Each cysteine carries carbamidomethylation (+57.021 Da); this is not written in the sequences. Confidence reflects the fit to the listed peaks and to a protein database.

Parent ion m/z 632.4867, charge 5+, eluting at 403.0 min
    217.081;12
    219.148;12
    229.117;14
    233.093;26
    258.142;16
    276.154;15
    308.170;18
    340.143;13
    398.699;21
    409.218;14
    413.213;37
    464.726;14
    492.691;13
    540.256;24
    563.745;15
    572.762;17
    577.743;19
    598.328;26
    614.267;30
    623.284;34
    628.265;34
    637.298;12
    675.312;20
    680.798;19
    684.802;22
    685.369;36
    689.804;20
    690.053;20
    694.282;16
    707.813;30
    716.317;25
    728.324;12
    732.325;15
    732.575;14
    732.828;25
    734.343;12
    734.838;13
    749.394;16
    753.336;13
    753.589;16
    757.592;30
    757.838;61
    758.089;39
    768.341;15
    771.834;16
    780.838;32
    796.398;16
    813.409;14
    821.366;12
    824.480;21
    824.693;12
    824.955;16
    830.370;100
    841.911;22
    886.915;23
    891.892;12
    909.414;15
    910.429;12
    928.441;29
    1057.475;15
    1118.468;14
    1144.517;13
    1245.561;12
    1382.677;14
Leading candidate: MTVAHMWYDNHIVEADTSEDQSGKHEK
P(correct): 0.99
Elemental formula: C134H200N38O47S2 | Calculated monoisotopic mass: 3157.3869 Da | Intensity explained: 52% | Protein match: Sodium/potassium-transporting ATPase subunit alpha (TRIADDRAFT_63163, B3RIH3) | Measured neutral mass: 3157.397 Da | Stretches of unproven order: M1-T2, V3-H5, M6-D9, Q21-S22, G23-K24, E26-K27
Labelled peaks: 217.081 (int DT), 229.117 (int VE), 233.093 (b(2)), 258.142 (y(2)-H2O), 276.154 (y(2)), 308.170 (int VAH), 340.143 (int AHM), 398.699 (y(7)-NH3^2), 409.218 (int TVAH), 413.213 (y(3)), 464.726 (y(8)^2), 540.256 (b(5)), 572.762 (y(10)^2), 598.328 (y(5)), 623.284 (y(11)^2), 637.298 (y(17)^3), 675.312 (y(18)^3), 680.798 (y(12)^2), 707.813 (y(13)-NH3^2), 716.317 (y(13)^2), 771.834 (y(14)-H2O^2), 780.838 (y(14)^2), 796.398 (y(7)-NH3), 813.409 (y(7)), 821.366 (y(15)-H2O^2), 830.370 (y(15)^2), 886.915 (y(16)^2), 910.429 (y(8)-H2O), 928.441 (y(8)), 1057.475 (y(9)), 1144.517 (y(10)), 1245.561 (y(11))

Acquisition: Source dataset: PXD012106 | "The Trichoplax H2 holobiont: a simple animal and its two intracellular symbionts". Material from Trichoplax sp. H2 was analysed. Proteolysis was carried out with trypsin. MS2 spectra: HCD, acquired on Q Exactive.